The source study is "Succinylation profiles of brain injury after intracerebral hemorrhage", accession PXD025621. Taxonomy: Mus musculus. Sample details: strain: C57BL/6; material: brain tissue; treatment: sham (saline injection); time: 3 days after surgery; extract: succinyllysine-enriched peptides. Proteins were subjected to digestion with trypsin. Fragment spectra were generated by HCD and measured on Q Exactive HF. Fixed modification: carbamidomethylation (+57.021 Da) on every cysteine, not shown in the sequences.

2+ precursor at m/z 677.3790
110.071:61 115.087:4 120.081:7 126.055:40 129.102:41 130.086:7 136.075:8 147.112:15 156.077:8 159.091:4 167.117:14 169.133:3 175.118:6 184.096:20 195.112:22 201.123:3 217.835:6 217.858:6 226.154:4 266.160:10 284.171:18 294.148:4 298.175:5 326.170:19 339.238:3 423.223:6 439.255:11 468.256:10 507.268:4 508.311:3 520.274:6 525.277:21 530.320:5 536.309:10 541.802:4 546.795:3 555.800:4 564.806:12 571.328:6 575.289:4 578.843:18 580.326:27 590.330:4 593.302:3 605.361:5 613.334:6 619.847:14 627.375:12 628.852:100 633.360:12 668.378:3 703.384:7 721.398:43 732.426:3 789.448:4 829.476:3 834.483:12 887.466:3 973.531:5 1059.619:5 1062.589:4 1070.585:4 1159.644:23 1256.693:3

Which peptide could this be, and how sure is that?
#1 PPPK[+100.0160]LPVGPSHK: 90%

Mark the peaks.
y1 +K (147.112), y2 +H (284.171), y4 +PS (468.256), y5 +G (525.277), y7 +PV (721.398), y8 +L (834.483), y9 +K[+100.0160] (1062.589), y10 +P (1159.644), y10++ (580.326), y11 +P (1256.693), y11++ (628.852), b2 +PP (195.112), b4 +PK[+100.0160] (520.274), b5 +L (633.360), b7 +PV (829.476), b10 +GPS (1070.585), y1-H2O (129.102), y1-NH3 (130.086), y2-H2O (266.160), y5-H2O (507.268), y7-H2O (703.384), y11-H2O++ (619.847), a2 (167.117), a5 (605.361), parent-H2O++ (668.378), internal-PK[+100.0160]-CO (298.175), internal-PK[+100.0160] (326.170), internal-PPK[+100.0160] (423.223), internal-PK[+100.0160]L (439.255), internal-PPK[+100.0160]L (536.309), internal-PVGPSH (575.289), internal-PPK[+100.0160]LPV (732.426), imm(H) (110.071)

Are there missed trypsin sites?
No.

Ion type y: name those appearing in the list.
y1, y2, y4, y5, y7, y8, y9, y10 and y11.

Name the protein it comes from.
NADH dehydrogenase [ubiquinone] 1 alpha subcomplex subunit 7 (Ndufa7, Q9Z1P6), residues 37 to 48.

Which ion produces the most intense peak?
The peak at m/z 628.852 comes from y11++, that is, the last 11 residues (PPKLPVGPSHK), charge 2+.